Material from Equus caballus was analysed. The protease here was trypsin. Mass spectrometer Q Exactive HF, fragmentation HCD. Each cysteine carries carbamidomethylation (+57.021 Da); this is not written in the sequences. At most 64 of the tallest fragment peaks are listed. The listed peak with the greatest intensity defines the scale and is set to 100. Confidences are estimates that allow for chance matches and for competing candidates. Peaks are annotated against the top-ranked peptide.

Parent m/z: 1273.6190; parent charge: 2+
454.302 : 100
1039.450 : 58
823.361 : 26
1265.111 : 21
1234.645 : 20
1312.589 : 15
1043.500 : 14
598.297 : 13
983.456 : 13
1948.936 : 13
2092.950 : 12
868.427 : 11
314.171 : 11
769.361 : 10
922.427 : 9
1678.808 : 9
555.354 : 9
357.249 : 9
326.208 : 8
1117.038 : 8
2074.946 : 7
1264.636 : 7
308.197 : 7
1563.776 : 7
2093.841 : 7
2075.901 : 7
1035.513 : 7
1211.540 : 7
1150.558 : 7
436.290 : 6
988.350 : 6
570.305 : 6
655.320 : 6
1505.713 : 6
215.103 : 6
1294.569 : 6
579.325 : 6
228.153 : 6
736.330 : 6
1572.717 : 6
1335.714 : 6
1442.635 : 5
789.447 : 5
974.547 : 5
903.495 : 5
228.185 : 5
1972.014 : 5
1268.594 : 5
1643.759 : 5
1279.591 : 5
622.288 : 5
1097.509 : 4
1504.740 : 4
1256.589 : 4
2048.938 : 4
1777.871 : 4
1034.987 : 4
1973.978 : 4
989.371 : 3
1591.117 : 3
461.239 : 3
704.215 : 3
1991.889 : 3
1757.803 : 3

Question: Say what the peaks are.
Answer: 357.249 is y3, 454.302 is y4, 555.354 is y5, 789.447 is y7, 903.495 is y8, 1234.645 is y11, 1563.776 is y14, 1678.808 is y15, 1777.871 is y16, 1948.936 is y18, 1043.500 is y19++, 1117.038 is y20++, 215.103 is b2, 314.171 is b3, 461.239 is b4, 598.297 is b5, 655.320 is b6, 769.361 is b7, 868.427 is b8, 983.456 is b9, 1097.509 is b10, 1211.540 is b11, 1312.589 is b12, 1572.717 is b14, 1643.759 is b15, 1757.803 is b16, 1991.889 is b18, 2092.950 is b19, 436.290 is y4-H2O, 1034.987 is y19-NH3++, 1294.569 is b12-H2O, 2074.946 is b19-H2O, 2075.901 is b19-NH3, 570.305 is a5, 1265.111 is precursor-NH3++, 308.197 is PPI internal

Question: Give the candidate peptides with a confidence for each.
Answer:
1. DVVFHGNVDNNTPYANSFTPPIK - confident, 99%

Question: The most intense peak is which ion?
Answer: m/z 454.302: y4, the last 4 residues (PPIK), charge 1+.

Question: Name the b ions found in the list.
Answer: b2, b3, b4, b5, b6, b7, b8, b9, b10, b11, b12, b14, b15, b16, b18 and b19.